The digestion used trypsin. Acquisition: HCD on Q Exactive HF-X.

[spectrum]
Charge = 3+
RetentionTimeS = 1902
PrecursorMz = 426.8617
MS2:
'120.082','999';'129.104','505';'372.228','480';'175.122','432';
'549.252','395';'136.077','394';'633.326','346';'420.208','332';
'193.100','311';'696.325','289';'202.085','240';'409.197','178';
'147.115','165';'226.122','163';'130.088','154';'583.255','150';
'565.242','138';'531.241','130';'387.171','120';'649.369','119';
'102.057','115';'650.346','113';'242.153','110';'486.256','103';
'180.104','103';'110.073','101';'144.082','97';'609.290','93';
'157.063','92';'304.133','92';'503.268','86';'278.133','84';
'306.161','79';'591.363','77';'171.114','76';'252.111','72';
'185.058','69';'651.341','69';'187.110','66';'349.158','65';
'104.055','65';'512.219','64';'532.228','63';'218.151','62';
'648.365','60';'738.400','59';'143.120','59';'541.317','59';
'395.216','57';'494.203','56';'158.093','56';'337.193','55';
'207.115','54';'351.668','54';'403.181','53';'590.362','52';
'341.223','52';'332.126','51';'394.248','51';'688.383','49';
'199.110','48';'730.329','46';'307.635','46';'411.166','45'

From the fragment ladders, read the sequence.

The uncharged mass of the precursor at m/z 426.8617 (3+) is 1277.563 Da.

y ladder, read from the C-terminal end, beginning with water plus a proton (19.018):
y1 175.122: +156.104 = R
y2 306.161: +131.039 = M
y3 420.208: +114.047 = N
y4 549.252: +129.044 = E
y5 696.325: +147.073 = F
Interval from the last y ion to the full peptide (MH+): 582.25 = unidentified residues

The b series goes from the N-terminus, and its starting value is a proton (1.007):
b ion 411.166: +410.159 = unidentified residues
b ion 512.219: +101.053 = T
b ion 583.255: +71.036 = A
b ion 730.329: +147.074 = F

These singly charged ions give only part of the sequence: [410.159 Da]TAFENMR.

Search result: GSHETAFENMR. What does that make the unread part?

GSHE weighs 410.155, for the gap of 410.159.
Its calculated mass is 1277.546 Da, and the precursor gives 1277.563.

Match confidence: 99%
Ion assignments:
  102.057 Imm-E
  104.055 Imm-M
  110.073 Imm-H
  120.082 Imm-F
  158.093 y1-NH3
  175.122 y1
  306.161 y2
  403.181 y3-NH3
  411.166 b4
  420.208 y3
  494.203 b5-H2O
  512.219 b5
  531.241 y4-H2O
  532.228 y4-NH3
  549.252 y4
  565.242 b6-H2O
  583.255 b6
  696.325 y5
  730.329 b7